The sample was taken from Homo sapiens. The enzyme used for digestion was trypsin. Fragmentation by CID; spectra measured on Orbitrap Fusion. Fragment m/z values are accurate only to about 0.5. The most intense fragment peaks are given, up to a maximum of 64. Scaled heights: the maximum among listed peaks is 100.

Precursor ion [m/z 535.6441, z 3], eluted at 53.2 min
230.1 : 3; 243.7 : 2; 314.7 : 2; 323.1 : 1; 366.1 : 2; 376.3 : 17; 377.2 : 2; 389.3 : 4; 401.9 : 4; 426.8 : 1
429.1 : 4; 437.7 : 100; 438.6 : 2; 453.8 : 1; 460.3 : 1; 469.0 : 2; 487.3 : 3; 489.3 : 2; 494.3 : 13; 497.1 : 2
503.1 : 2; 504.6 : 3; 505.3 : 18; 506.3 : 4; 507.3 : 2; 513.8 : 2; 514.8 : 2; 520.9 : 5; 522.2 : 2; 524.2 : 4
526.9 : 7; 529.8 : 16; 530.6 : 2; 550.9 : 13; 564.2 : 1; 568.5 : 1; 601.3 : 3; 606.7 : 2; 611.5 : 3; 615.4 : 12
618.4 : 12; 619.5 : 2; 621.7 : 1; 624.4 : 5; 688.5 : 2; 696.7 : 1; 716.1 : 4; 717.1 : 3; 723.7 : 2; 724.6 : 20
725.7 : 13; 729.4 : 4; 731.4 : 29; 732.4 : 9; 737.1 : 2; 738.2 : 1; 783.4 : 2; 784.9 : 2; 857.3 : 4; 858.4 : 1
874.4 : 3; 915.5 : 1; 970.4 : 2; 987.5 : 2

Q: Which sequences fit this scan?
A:
- [TMT6plex]-RQNMDLLEK[TMT6plex] (very strong)

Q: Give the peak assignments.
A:
- 376.3: y1
- 377.2: y1 13C
- 437.7: b5++
- 487.3: y2-H2O
- 489.3: y6++
- 494.3: b6++
- 505.3: y2
- 506.3: y2 13C
- 529.8: precursor-H2O+++
- 550.9: b7++
- 615.4: b8++
- 618.4: y3
- 619.5: y3 13C
- 731.4: y4
- 732.4: y4 13C
- 857.3: b5-NH3
- 858.4: b5-NH3 13C
- 874.4: b5
- 987.5: b6

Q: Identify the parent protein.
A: TBC1 domain family member 4 (TBC1D4, O60343), residues 1211 to 1219.

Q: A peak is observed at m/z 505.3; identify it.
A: Identity of m/z 505.3: y2 - the last 2 residues (EK), charge 1+.